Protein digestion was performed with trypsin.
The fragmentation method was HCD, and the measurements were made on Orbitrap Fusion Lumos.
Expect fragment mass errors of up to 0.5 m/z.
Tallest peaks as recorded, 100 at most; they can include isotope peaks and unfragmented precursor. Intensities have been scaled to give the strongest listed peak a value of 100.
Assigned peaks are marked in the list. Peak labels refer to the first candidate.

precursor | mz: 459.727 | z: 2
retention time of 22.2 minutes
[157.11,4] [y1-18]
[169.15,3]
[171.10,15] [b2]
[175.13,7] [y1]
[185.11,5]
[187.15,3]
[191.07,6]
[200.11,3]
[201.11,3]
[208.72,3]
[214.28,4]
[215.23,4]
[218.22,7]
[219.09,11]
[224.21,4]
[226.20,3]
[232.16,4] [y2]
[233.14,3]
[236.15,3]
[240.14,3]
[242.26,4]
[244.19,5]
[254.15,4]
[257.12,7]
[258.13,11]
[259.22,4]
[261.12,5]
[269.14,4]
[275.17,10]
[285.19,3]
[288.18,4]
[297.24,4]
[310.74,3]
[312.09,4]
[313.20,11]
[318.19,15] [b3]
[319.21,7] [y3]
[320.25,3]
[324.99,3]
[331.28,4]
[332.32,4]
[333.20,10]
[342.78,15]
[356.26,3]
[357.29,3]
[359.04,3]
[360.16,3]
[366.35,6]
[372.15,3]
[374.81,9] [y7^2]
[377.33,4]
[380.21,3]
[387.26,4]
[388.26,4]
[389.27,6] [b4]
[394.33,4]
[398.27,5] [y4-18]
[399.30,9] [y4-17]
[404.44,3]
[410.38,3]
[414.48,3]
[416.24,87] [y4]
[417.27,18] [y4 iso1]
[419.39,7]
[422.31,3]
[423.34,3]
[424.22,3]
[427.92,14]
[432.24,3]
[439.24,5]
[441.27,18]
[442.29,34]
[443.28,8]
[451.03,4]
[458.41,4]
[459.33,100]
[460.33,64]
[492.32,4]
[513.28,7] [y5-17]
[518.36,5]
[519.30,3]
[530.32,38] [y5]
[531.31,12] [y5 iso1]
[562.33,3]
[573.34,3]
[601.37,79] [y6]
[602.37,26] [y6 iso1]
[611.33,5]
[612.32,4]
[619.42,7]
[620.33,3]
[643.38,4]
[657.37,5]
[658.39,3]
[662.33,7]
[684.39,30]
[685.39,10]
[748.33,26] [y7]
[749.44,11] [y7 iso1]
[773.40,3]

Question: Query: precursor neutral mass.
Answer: Neutral mass: 917.439 Da; formula: (m/z − 1.00728) × 2.

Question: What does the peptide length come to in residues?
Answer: 9 residues.

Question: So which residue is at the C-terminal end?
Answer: Residue: arginine (R).

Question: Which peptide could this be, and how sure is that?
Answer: GLM(ox)ANPSGR [99%]

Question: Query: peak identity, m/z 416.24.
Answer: m/z 416.24 = y4; the last 4 residues (PSGR), charge 1+.

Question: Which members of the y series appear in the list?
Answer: y1, y2, y3, y4, y5, y6 and y7.

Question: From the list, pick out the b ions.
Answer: b2, b3 and b4.